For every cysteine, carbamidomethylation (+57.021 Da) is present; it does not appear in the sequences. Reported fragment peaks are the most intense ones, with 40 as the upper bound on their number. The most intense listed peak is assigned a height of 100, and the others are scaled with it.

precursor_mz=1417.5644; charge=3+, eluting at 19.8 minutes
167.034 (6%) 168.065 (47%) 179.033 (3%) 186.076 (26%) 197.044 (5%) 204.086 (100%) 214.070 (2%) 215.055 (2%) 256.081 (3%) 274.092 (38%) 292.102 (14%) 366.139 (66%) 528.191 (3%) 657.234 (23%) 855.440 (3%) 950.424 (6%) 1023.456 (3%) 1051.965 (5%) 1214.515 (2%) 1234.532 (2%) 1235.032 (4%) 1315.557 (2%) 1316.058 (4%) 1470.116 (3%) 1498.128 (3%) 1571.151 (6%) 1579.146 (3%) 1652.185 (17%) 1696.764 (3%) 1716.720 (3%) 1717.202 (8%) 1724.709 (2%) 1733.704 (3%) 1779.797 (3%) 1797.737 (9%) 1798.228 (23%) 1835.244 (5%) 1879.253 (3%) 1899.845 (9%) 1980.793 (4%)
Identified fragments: no assignments
First choice: unidentified
Measured neutral mass: 4249.671 Da

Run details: Digestion was done with trypsin. Which fragmentation method? HCD.